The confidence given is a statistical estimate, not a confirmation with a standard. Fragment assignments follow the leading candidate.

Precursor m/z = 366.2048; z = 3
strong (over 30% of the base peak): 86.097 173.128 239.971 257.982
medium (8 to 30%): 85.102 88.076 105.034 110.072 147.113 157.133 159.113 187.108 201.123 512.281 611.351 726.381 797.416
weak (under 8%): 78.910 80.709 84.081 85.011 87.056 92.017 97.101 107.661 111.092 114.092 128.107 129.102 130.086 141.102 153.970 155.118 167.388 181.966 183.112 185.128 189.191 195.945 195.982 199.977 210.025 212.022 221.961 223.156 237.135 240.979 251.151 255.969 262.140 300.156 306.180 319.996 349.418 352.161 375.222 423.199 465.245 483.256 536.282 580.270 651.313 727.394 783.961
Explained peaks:
  147.11 y1
  262.14 y2
  375.22 y3
  512.28 y4
  611.35 y5
  306.18 y5^2
  726.38 y6
  797.42 y7
  187.11 b2
  129.10 y1-H2O
  130.09 y1-NH3
  159.11 a2
  300.16 int(LAD)
  352.16 int(DVH)
  423.20 int(ADVH)
  465.25 int(DVHL)
  84.08 Imm-K-NH3
  86.10 Imm-L/I
  110.07 Imm-H
Putative IDs:
* VSLADVHLDK (99%)
Chemical formula: C48H81N13O16 | Error: +0.1 ppm | Explained intensity: 34% | Bonds covered: 8 of 9 | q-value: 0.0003 | Species: Chlamydomonas reinhardtii

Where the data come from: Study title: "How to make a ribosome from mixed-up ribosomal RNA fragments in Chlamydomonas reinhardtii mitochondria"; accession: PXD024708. The specimen is from Chlamydomonas reinhardtii. The study characterises the mitochondrial ribosome of the green alga Chlamydomonas reinhardtii by biochemistry, cryo-EM, cryo-ET and amiRNA knockdowns. Mitoribosomes were isolated from purified mitochondria by sucrose density gradients, and gradient fractions were analysed by nanoLC-MS/MS to identify their protein composition. Only one run is deposited here. The digesting enzyme was trypsin. Recorded on Q Exactive.